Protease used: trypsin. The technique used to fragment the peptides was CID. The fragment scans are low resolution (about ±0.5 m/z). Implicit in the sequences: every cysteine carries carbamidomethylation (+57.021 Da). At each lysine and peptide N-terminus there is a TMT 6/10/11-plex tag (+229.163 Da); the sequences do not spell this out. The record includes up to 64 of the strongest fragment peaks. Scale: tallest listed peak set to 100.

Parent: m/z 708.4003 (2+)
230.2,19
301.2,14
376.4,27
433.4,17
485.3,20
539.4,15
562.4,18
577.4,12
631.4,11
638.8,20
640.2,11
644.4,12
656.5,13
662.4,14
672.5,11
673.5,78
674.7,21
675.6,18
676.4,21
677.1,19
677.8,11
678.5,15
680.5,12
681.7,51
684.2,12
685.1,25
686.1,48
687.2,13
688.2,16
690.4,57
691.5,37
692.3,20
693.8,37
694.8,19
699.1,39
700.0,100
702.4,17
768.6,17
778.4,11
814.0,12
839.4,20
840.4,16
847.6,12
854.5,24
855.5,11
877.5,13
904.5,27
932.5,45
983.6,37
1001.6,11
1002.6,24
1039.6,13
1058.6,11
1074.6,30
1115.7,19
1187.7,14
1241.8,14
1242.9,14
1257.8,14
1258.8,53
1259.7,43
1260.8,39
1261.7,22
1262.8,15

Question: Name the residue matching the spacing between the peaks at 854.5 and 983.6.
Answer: Here the gap is 129.1, a match for glutamate (E) with its residue mass of 129.0.

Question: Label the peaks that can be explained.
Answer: 376.4 y1; 433.4 y2; 562.4 y3; 839.4 y5; 1002.6 y6; 1115.7 y7; 301.2 b1; 577.4 b3; 854.5 b5; 983.6 b6; 673.5 b4-H2O; 699.1 parent-H2O 2+; 674.7 b4-H2O isotope; 855.5 b5 isotope

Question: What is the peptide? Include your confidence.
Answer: ALYNYEGK, probability 99%

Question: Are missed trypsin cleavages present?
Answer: Missed sites: 0.